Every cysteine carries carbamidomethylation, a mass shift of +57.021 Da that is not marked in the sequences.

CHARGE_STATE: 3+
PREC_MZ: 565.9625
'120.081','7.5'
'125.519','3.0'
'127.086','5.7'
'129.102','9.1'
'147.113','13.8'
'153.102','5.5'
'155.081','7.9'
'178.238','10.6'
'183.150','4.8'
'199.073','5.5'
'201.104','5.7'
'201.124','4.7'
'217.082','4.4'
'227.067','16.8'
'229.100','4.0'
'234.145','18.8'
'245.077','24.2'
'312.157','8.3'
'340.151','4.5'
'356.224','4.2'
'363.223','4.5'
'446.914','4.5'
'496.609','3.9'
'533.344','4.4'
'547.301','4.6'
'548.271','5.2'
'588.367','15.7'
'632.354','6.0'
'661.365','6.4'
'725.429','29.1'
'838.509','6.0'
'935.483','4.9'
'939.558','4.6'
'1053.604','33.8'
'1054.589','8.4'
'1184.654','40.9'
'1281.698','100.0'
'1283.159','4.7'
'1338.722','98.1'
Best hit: EDIGPMNTLHALGLSK
Confidence: very strong, 99%
Molecular formula: C73H122N20O24S
Calculated mass: 1694.8662 Da
Mass error: -0.3 ppm
Explained intensity: 83%
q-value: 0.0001
Order not fixed by the main ion series: E1-D2, A11-L14
Matched peaks: 127.086 (int GP-CO), 129.102 (y1-H2O), 147.113 (y1), 155.081 (int GP), 201.104 (int PM-CO), 201.124 (int LS), 217.082 (a2), 227.067 (b2-H2O), 229.100 (int PM), 234.145 (y2), 245.077 (b2), 340.151 (b3-H2O), 363.223 (y7^2), 446.914 (y13^3), 588.367 (y6), 632.354 (y12-H2O^2), 725.429 (y7), 838.509 (y8), 939.558 (y9), 1053.604 (y10), 1184.654 (y11), 1281.698 (y12), 1338.722 (y13)

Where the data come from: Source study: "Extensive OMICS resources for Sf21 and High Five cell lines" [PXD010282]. The study covers Spodoptera frugiperda and Trichoplusia ni. Recorded for this sample: strain: High Five; material: cells; extract: tryptic peptides, high pH reversed-phase prefractionated; method: MaxQuant Andromeda peak list, HCD FTMS. Proteins were proteolysed with trypsin. Fragments with a clear isotope pattern were recalculated as singly charged ions.